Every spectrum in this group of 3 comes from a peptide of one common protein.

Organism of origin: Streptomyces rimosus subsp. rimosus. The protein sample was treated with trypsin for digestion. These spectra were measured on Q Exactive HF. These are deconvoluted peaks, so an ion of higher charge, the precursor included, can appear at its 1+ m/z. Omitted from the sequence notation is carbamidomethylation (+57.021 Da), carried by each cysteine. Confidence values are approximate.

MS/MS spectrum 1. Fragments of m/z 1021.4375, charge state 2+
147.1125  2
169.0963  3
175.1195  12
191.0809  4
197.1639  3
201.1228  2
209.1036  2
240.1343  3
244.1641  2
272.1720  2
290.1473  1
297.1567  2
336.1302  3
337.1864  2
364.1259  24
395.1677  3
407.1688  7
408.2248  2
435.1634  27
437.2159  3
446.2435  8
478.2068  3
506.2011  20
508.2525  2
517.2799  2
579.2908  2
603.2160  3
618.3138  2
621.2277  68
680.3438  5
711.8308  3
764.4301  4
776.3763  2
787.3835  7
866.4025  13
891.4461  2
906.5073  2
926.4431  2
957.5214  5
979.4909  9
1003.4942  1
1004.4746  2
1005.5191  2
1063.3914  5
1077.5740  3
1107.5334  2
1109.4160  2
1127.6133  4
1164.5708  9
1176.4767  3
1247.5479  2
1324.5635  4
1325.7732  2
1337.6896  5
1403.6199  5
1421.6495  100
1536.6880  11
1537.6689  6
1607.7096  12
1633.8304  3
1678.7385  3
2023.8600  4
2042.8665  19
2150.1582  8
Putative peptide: [-17.0265]-QDHAADPCGQIGETAAFDR
Estimated confidence: 99%
Explained peaks:
147.1125  2 ?
169.0963  3 ?
175.1195  12 y_1
191.0809  4 ?
197.1639  3 ?
201.1228  2 ?
209.1036  2 HA internal
240.1343  3 ?
244.1641  2 ?
272.1720  2 ?
290.1473  1 y_2
297.1567  2 ?
336.1302  3 a_3
337.1864  2 ?
364.1259  24 b_3
395.1677  3 DHAA internal
407.1688  7 a_4
408.2248  2 ?
435.1634  27 b_4
437.2159  3 y_3
446.2435  8 ?
478.2068  3 a_5
506.2011  20 b_5
508.2525  2 y_4
517.2799  2 ?
579.2908  2 y_5
603.2160  3 b_6-H2O
618.3138  2 ?
621.2277  68 b_6
680.3438  5 y_6
711.8308  3 ?
764.4301  4 ?
776.3763  2 ?
787.3835  7 ?
866.4025  13 y_8
891.4461  2 ?
906.5073  2 ?
926.4431  2 ?
957.5214  5 ?
979.4909  9 y_9
1003.4942  1 ?
1004.4746  2 ?
1005.5191  2 ?
1063.3914  5 b_10
1077.5740  3 ?
1107.5334  2 ?
1109.4160  2 ?
1127.6133  4 ?
1164.5708  9 y_11
1176.4767  3 b_11
1247.5479  2 ?
1324.5635  4 ?
1325.7732  2 ?
1337.6896  5 ?
1403.6199  5 ?
1421.6495  100 y_13
1536.6880  11 y_14
1537.6689  6 ?
1607.7096  12 y_15
1633.8304  3 ?
1678.7385  3 y_16
2023.8600  4 ?
2042.8665  19 ?
2150.1582  8 ?

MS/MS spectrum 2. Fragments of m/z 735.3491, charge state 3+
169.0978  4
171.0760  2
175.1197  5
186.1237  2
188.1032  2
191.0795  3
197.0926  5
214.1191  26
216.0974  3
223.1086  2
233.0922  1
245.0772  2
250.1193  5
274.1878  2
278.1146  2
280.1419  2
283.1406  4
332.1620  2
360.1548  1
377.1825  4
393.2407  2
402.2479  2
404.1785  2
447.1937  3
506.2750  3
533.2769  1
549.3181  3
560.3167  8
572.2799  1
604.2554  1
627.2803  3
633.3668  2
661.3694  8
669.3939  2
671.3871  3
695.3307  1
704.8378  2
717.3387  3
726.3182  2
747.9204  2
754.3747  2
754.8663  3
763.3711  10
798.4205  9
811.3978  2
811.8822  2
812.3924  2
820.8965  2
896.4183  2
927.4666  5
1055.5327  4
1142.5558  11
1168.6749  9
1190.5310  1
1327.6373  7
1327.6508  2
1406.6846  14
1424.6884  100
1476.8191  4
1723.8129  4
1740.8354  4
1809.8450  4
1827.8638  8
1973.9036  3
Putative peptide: VNYSTNTPGQSQEHTGTQVR
Estimated confidence: 99%
Explained peaks:
169.0978  4 ?
171.0760  2 ?
175.1197  5 y_1
186.1237  2 a_2
188.1032  2 TN-CO internal
191.0795  3 ?
197.0926  5 b_2-NH3
214.1191  26 b_2
216.0974  3 TN internal
223.1086  2 ?
233.0922  1 ?
245.0772  2 ?
250.1193  5 NY-CO internal
274.1878  2 y_2
278.1146  2 NY internal
280.1419  2 ?
283.1406  4 PGQ internal
332.1620  2 ?
360.1548  1 b_3-NH3
377.1825  4 b_3
393.2407  2 ?
402.2479  2 y_3
404.1785  2 STNT internal
447.1937  3 b_4-NH3
506.2750  3 ?
533.2769  1 ?
549.3181  3 ?
560.3167  8 y_5
572.2799  1 ?
604.2554  1 ?
627.2803  3 ?
633.3668  2 ?
661.3694  8 y_6
669.3939  2 ?
671.3871  3 ?
695.3307  1 ?
704.8378  2 ?
717.3387  3 ?
726.3182  2 ?
747.9204  2 ?
754.3747  2 y_14-H2O(2+)
754.8663  3 y_14-NH3(2+)
763.3711  10 y_14(2+)
798.4205  9 y_7
811.3978  2 y_15-H2O(2+)
811.8822  2 y_15-NH3(2+)
812.3924  2 ?
820.8965  2 ?
896.4183  2 ?
927.4666  5 y_8
1055.5327  4 y_9
1142.5558  11 y_10
1168.6749  9 ?
1190.5310  1 ?
1327.6373  7 y_12
1327.6508  2 ?
1406.6846  14 y_13-H2O
1424.6884  100 y_13
1476.8191  4 ?
1723.8129  4 y_16-NH3
1740.8354  4 y_16
1809.8450  4 y_17-H2O
1827.8638  8 y_17
1973.9036  3 y_18-NH3

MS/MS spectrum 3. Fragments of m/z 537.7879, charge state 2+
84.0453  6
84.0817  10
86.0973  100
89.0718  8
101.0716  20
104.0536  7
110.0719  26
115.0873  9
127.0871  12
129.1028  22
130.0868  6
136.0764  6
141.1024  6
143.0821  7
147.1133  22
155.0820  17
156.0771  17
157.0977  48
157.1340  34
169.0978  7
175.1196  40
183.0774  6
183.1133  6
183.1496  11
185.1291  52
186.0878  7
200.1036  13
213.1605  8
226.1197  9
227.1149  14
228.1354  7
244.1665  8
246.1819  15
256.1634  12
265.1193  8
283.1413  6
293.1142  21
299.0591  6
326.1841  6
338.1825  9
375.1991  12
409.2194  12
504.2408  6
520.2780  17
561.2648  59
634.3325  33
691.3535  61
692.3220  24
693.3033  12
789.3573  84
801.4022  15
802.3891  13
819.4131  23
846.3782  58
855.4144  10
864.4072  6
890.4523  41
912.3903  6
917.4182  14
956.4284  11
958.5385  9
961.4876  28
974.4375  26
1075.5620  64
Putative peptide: IAAQGPQAYR
Estimated confidence: 99%
Explained peaks:
84.0453  6 imm. Q-NH3
84.0817  10 ?
86.0973  100 imm. L/I
89.0718  8 ?
101.0716  20 imm. Q
104.0536  7 ?
110.0719  26 ?
115.0873  9 ?
127.0871  12 ?
129.1028  22 ?
130.0868  6 ?
136.0764  6 imm. Y
141.1024  6 ?
143.0821  7 ?
147.1133  22 ?
155.0820  17 ?
156.0771  17 ?
157.0977  48 ?
157.1340  34 a_2
169.0978  7 ?
175.1196  40 y_1
183.0774  6 ?
183.1133  6 ?
183.1496  11 ?
185.1291  52 b_2
186.0878  7 ?
200.1036  13 ?
213.1605  8 ?
226.1197  9 ?
227.1149  14 ?
228.1354  7 ?
244.1665  8 ?
246.1819  15 ?
256.1634  12 b_3
265.1193  8 ?
283.1413  6 QGP internal
293.1142  21 ?
299.0591  6 ?
326.1841  6 ?
338.1825  9 y_2
375.1991  12 ?
409.2194  12 y_3
504.2408  6 ?
520.2780  17 ?
561.2648  59 ?
634.3325  33 y_5
691.3535  61 y_6
692.3220  24 ?
693.3033  12 ?
789.3573  84 ?
801.4022  15 ?
802.3891  13 y_7-NH3
819.4131  23 y_7
846.3782  58 ?
855.4144  10 ?
864.4072  6 ?
890.4523  41 y_8
912.3903  6 ?
917.4182  14 ?
956.4284  11 ?
958.5385  9 ?
961.4876  28 y_9
974.4375  26 ?
1075.5620  64 ?

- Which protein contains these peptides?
  Alkaline phosphatase (phoA2, A0ABY3Z2N8).

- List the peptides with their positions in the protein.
  QDHAADPCGQIGETAAFDR (339-357), VNYSTNTPGQSQEHTGTQVR (410-429), IAAQGPQAYR (430-439).

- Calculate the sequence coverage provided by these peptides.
  covered=49; length=460 residues; coverage=11%